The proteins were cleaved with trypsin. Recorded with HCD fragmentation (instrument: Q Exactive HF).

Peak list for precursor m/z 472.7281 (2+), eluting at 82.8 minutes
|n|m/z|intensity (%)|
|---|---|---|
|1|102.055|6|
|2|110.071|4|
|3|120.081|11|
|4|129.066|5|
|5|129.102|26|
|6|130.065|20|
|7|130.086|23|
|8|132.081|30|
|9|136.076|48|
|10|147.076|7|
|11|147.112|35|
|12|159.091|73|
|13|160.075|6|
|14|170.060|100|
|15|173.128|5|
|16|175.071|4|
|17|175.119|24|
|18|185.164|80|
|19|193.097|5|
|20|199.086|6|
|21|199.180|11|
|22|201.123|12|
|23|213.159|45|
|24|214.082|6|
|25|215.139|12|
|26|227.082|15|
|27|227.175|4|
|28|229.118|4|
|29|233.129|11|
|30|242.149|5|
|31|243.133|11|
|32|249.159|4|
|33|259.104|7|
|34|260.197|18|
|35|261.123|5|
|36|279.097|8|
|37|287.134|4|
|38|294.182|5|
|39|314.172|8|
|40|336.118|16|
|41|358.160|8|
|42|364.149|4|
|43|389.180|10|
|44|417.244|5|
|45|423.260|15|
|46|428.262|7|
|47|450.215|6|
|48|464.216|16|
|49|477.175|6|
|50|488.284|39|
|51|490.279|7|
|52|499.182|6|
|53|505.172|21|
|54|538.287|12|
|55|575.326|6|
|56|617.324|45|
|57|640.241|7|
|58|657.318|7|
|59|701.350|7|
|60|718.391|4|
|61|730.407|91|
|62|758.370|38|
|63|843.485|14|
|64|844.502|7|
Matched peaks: {"y1-H2O": 129.102, "y1-NH3": 130.086, "immonium Y": 136.076, "y1": 147.112, "immonium W": 159.091, "y2": 260.197, "GYD internal": 336.118, "y3": 423.260, "parent-NH3 2+": 464.216, "GYDY internal": 499.182, "y4": 538.287, "y5": 701.350, "y6": 758.370}
Peptide: WGYDYLK [high]
Modified residues: none
Mass error: -2.5 ppm
Cleavages seen: 6 of 6